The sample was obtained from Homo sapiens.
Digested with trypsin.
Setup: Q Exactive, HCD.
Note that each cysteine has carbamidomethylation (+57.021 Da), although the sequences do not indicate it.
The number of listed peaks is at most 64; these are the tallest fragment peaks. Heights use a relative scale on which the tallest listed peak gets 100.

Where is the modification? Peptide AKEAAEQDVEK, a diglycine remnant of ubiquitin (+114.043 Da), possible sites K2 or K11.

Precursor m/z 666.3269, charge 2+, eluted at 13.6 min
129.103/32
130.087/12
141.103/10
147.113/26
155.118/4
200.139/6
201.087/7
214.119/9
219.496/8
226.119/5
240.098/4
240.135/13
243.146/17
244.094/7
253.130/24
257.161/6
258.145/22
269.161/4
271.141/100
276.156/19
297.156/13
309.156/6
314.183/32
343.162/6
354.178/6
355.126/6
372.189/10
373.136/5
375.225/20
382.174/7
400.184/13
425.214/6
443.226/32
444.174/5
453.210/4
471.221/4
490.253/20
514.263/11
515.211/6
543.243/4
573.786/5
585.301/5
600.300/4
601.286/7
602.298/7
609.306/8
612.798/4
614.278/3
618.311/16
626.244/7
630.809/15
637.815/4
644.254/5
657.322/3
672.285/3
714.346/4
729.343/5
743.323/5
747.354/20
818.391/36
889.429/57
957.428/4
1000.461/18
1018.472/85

K2 accounts for y7 at 818.391, y8 at 889.429 and y9 at 1018.472, which K11 cannot do. The modification is assigned to K2: AK(gg)EAAEQDVEK.

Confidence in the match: high, 99%
Interpreted peaks:
mz,ion
129.103,y1-H2O
130.087,y1-NH3
147.113,y1
201.087,EA internal
244.094,QD internal
258.145,y2-H2O
276.156,y2
297.156,b2-NH3
314.183,b2
343.162,QDV internal
354.178,K(gg)E-H2O internal
355.126,EQD-H2O internal
372.189,K(gg)E internal
373.136,EQD internal
375.225,y3
400.184,AAEQ internal
425.214,b3-H2O
443.226,b3
444.174,AEQD internal
490.253,y4
514.263,b4
585.301,b5
600.300,y5-H2O
601.286,y5-NH3
618.311,y5
630.809,y10(2+)
657.322,prec-H2O(2+)
714.346,b6
729.343,y6-H2O
747.354,y6
818.391,y7
889.429,y8
957.428,b8
1000.461,y9-H2O
1018.472,y9